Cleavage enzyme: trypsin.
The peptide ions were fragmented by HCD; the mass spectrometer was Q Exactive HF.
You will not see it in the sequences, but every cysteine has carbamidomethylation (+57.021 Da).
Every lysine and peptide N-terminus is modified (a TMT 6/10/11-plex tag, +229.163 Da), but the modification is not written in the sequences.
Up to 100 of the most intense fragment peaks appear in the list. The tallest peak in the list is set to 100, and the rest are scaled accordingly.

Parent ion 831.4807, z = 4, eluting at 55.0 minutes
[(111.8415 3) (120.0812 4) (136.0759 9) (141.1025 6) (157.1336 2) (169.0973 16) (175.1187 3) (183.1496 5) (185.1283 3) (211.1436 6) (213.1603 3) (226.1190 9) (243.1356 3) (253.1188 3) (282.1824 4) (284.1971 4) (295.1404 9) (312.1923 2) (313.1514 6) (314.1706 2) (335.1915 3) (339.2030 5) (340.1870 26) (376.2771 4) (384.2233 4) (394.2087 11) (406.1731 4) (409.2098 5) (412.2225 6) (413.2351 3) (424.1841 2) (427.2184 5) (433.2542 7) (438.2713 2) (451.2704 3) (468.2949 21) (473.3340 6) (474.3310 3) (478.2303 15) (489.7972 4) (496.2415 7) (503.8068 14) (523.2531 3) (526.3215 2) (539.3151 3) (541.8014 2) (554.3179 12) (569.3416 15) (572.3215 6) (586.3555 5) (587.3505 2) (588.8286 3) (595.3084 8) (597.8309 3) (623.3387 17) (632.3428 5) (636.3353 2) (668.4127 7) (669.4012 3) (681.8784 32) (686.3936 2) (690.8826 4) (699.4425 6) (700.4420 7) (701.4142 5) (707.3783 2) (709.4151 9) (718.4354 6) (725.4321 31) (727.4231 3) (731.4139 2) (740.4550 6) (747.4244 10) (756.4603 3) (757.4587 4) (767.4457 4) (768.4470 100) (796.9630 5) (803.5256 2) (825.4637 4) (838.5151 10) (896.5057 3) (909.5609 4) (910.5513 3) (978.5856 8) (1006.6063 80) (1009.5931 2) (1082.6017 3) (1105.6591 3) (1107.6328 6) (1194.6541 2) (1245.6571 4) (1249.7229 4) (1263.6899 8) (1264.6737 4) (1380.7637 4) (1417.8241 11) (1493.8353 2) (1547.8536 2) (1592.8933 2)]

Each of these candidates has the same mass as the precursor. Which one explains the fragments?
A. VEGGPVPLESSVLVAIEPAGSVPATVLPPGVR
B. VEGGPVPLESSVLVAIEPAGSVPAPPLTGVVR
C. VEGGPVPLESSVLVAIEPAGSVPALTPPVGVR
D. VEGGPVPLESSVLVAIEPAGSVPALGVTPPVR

Best fit: D

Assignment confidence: near certain, 99%
Peak assignments: 175.1187 = y1+ +R; 468.2949 = y4+ +PPV; 569.3416 = y5+ +T; 668.4127 = y6+ +V; 725.4321 = y7+ +G; 838.5151 = y8+ +L; 909.5609 = y9+ +A; 1006.6063 = y10+ +P; 503.8068 = y10++; 1105.6591 = y11+ +V; 1249.7229 = y13+ +GS; 1417.8241 = y15+ +PA; 709.4151 = y15++; 572.3215 = b4+; 768.4470 = b6+ +PV; 978.5856 = b8+ +PL; 1107.6328 = b9+ +E; 1194.6541 = b10+ +S; 1380.7637 = b12+ +SV; 1493.8353 = b13+ +L; 1592.8933 = b14+ +V; 451.2704 = y4-NH3+; 554.3179 = b4-H2O+; 1263.6899 = b11-H2O+; 740.4550 = a6+; 141.1025 = PA-CO internal; 157.1336 = AI-CO internal; 169.0973 = PA internal; 183.1496 = PL-CO internal; 185.1283 = AI internal; 211.1436 = PL internal; 213.1603 = VL internal; 226.1190 = PAG internal; 243.1356 = LE internal; 282.1824 = PAL internal; 284.1971 = LVA internal; 313.1514 = PAGS internal; 314.1706 = AIE internal; 339.2030 = PALG internal; 340.1870 = PLE internal; 412.2225 = PAGSV internal; 427.2184 = PLES internal; 438.2713 = PALGV internal; 623.3387 = PVPLES internal